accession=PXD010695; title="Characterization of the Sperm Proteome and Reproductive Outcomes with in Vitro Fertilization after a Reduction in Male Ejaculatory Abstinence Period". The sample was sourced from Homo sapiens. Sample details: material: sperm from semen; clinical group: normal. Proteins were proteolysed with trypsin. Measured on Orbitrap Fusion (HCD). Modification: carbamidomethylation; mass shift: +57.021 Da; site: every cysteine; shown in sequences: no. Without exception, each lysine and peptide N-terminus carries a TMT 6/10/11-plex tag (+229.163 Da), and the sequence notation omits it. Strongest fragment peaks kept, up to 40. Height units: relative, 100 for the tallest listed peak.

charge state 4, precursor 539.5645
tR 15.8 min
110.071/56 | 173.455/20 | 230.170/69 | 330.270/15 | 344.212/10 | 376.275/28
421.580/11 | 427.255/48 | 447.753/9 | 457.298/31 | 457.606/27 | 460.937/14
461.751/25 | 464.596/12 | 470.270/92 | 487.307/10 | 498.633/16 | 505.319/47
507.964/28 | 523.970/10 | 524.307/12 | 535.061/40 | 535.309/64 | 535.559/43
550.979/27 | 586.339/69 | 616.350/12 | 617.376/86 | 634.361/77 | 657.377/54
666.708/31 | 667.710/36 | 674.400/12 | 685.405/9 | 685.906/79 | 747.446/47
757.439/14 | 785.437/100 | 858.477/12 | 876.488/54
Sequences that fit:
1) NLEAQHKELEEK [0.99]
Modified residues: only the fixed ones
Molecular formula: C86[13C]12H162N21[15N]3O29
Error: +1.7 ppm
Observed mass: 2154.229 Da
Fragment annotation: 785.437 = b5 | 470.270 = b8^3+ | 617.376 = y6^2+ | 685.906 = y7^2+ | 634.361 = y3 | 230.170 = cleaved tag | 586.339 = b3 | 535.309 = parent-17^4+ | 110.071 = immonium H | 876.488 = y5 | 657.377 = b4 | 427.255 = b7^3+ | 505.319 = y2 | 747.446 = y4 | 535.559 = parent-17^4+ isotope | 535.061 = parent-18^4+ | 457.298 = b2 | 507.964 = b9^3+ | 376.275 = y1 | 457.606 = y7^3+ | 550.979 = b10^3+ | 461.751 = b6^2+ | 757.439 = a5 | 524.307 = y9^3+ isotope | 858.477 = y5-18 | 616.350 = y3-18 | 344.212 = b1 | 487.307 = y2-18 | 523.970 = y9^3+